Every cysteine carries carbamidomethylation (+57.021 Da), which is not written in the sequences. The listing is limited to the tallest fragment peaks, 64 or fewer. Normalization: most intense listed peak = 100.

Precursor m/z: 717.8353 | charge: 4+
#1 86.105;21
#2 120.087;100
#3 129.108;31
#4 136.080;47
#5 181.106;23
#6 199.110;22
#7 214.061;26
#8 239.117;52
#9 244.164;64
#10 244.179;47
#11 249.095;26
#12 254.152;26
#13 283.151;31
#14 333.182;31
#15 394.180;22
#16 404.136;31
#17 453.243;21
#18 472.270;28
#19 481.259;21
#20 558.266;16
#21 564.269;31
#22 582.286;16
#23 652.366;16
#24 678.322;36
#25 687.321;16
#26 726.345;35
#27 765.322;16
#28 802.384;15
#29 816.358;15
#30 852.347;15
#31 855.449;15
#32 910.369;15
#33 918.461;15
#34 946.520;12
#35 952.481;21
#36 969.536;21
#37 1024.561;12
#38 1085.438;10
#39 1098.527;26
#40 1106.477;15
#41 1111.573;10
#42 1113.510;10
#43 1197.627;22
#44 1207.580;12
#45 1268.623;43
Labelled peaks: 244.164 -> y2 +PK, 472.270 -> y4 +PM, 855.449 -> y8, 969.536 -> y9 +N, 1098.527 -> y10 +E, 1197.627 -> y11 +V, 1268.623 -> y12 +A, 481.259 -> b4, 582.286 -> b5 +T, 1106.477 -> b9, 652.366 -> y6-H2O, 952.481 -> y9-NH3, 564.269 -> b5-H2O, 678.322 -> b6-H2O, 765.322 -> b7-H2O, 453.243 -> a4
Proposed sequence: EITHTNSCYFTM(ox)VAVENGKPTPMPK
Match probability: 90%
Elemental formula: C124H194N32O40S3
Monoisotopic mass: 2867.3292 Da
Mass error: -6.0 ppm
Explained intensity: 36%
From protein: Protein VdlD (vdlD, P0A0Q7)
Location: 115-139
Residues whose order the peaks leave open: E1-H4, N6-Y9, F10-V13, G18-T21, P22-M23, P24-K25

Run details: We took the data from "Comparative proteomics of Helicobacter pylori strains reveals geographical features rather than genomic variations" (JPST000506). Sample details: organism: Helicobacter pylori. Peptides were generated by digestion with trypsin.